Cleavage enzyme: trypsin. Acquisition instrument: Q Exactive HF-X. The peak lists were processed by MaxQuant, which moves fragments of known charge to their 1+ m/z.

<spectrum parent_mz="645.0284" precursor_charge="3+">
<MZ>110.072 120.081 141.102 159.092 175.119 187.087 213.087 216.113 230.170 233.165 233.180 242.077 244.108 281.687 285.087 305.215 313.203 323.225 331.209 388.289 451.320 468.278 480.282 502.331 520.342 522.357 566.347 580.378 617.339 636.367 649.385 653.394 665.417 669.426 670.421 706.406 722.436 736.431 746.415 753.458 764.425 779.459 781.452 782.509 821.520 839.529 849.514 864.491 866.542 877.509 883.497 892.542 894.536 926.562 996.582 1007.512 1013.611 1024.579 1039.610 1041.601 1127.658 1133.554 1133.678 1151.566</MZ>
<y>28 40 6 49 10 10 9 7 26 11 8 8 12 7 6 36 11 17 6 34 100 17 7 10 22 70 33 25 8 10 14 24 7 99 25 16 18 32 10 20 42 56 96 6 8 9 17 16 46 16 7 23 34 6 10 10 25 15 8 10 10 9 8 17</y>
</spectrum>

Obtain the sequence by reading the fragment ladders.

The neutral mass calculated from the precursor m/z 645.0284 and charge 3+ is 1932.063 Da.

y ladder, starting at 19.018 for water plus a proton, read from the C-terminus:
y1 451.320: +432.302 = K(+304.21)
y2 522.357: +71.037 = A
y3 669.426: +147.069 = F
y4 782.509: +113.083 = L/I
y5 839.529: +57.020 = G
y6 926.562: +87.033 = S
Last y ion to whole peptide (MH+): 1006.51 = an open gap

b series from the N-terminal end, starting value H+ (1.007):
b2 520.342: +519.335 = a gap that fits K(+304.21) + S (order open)
b3 649.385: +129.043 = E
b4 706.406: +57.021 = G
b6 1007.512: +301.106 = a gap that fits D + W (order open)
b8 1151.566: +144.054 = a gap that fits G + S (order open)

These singly charged ions give only part of the sequence: [519.335]EG[301.106]SGLFAK(+304.21). Mass does not tell L from I, so L stands for either.

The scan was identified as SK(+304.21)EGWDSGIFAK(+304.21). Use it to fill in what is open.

SK(+304.21) accounts for the 519.335 gap (calc. 519.334).
WD accounts for the 301.106 gap (calc. 301.106).
Peptide mass: 1932.060 Da (calculated).

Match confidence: confident
Fragment ions: 120.081 = F immonium; 159.092 = W immonium; 305.215 = tag ion; 451.320 = y1; 502.331 = b2-H2O; 520.342 = b2; 522.357 = y2; 649.385 = b3; 669.426 = y3; 706.406 = b4; 782.509 = y4; 839.529 = y5; 926.562 = y6; 1007.512 = b6; 1133.554 = b8-H2O; 1151.566 = b8